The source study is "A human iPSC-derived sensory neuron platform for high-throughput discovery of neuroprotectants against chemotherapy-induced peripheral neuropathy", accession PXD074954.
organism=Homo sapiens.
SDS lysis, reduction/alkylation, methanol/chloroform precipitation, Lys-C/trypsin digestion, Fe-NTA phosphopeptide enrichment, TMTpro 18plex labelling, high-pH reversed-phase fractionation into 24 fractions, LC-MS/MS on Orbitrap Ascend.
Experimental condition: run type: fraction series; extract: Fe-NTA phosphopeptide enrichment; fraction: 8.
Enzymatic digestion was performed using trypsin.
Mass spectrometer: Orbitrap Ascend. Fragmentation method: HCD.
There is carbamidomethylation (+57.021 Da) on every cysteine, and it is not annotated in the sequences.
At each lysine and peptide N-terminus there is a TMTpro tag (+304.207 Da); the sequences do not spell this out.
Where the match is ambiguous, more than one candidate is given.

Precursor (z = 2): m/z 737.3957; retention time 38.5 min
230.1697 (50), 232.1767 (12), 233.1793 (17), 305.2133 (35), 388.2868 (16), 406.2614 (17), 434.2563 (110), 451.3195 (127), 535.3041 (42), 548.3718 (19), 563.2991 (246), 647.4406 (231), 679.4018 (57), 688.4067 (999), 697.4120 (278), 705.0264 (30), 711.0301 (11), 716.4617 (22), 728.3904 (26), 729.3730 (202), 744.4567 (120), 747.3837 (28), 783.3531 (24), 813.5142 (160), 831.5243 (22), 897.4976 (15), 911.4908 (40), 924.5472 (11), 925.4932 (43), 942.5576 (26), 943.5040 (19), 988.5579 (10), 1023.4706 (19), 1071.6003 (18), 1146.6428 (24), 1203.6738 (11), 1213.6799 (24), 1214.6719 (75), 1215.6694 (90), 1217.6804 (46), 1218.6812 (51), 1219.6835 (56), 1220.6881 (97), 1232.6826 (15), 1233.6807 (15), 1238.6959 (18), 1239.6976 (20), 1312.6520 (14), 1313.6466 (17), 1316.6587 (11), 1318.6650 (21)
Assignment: EEPS(+79.97)PVK [firm, 99%]
Theoretical neutral mass: 1472.7773 Da | Precursor error: -0.3 ppm | Explained intensity: 63% | Backbone bonds with an ion: 4 of 6 | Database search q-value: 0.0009 | Protein match: Microtubule-associated protein 1B (MAP1B, P46821) | Protein positions: 611-617 | Species: Homo sapiens | Order taken from the database: P3-S4, P5-V6
Ions assigned: 688.4067: parent-H3PO4²⁺ | 563.2991: b2 | 647.4406: y3 | 729.3730: b4-H3PO4 | 813.5142: y5-H3PO4 | 451.3195: y1 | 434.2563: b1 | 925.4932: b6-H3PO4 | 535.3041: a2 | 911.4908: y5 | 305.2133: intact tag | 942.5576: y6-H3PO4 | 728.3904: parent-H2O²⁺ | 716.4617: y4-H3PO4 | 1023.4706: b6 | 406.2614: a1